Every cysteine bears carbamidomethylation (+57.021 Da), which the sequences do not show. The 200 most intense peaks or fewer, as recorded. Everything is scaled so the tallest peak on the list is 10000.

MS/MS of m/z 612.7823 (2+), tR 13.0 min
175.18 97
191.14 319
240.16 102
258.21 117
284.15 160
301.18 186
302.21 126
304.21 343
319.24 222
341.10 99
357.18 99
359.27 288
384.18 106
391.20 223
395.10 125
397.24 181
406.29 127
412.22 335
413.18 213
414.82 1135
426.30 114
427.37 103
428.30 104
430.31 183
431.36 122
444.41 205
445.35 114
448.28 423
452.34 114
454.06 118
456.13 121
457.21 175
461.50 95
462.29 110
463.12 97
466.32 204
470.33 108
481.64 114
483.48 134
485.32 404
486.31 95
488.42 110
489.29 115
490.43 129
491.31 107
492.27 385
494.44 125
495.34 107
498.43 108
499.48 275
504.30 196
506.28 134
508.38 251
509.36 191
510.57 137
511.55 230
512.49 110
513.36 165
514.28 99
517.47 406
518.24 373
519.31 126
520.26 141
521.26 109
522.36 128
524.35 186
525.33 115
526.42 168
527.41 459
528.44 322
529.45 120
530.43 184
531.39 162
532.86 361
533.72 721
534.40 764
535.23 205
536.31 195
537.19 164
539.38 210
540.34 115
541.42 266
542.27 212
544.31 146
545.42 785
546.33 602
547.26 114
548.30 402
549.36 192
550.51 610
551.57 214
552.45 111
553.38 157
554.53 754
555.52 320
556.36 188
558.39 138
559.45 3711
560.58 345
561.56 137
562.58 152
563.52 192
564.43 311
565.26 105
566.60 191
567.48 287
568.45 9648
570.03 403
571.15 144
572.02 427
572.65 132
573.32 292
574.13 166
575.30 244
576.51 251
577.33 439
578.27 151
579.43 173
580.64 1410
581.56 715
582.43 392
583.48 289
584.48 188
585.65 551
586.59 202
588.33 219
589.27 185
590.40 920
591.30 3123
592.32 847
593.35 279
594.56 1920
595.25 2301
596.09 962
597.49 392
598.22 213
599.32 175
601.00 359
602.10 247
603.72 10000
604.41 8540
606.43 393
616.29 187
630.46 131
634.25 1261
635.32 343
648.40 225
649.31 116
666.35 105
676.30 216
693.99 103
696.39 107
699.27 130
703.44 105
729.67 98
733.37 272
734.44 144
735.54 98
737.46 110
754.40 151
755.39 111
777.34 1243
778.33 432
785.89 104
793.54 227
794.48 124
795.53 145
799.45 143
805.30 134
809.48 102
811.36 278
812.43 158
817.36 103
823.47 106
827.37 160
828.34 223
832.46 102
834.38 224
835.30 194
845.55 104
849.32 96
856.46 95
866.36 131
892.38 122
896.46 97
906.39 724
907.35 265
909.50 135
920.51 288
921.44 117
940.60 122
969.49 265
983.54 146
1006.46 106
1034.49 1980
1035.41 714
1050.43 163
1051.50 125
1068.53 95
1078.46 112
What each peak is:
mz,ion
191.14,y2 +TA
319.24,y3 +Q
448.28,y4 +E
577.33,y5 +E
634.25,y6 +G
733.37,y7 +V
834.38,y8 +T
391.20,b3 +RSM[Oxidation]
492.27,b4 +T
591.30,b5 +V
648.40,b6 +G
777.34,b7 +E
906.39,b8 +E
1034.49,b9 +Q
568.45,b10++ +T
573.32,b5-H2O
559.45,b10-H2O++
603.72,precursor-H2O++
578.27,y5 isotope
592.32,b5 isotope
635.32,y6 isotope
649.31,b6 isotope
734.44,y7 isotope
778.33,b7 isotope
907.35,b8 isotope
1035.41,b9 isotope
Match: RSM[Oxidation]TVGEEQTA [0.99]
PTMs: oxidation on M3
Elemental formula: C47H81N15O21S
Backbone bonds with an ion: 8 of 10
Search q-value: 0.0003
Measured neutral mass: 1223.550 Da
Specificity: one end was not made by the enzyme

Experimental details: Sample details: run type: standard; material: synthetic tryptic peptide pool. MS2 spectra: CID, acquired on Orbitrap Fusion ETD. Fragment tolerance: 0.5 m/z. The sample consists of synthetic peptides.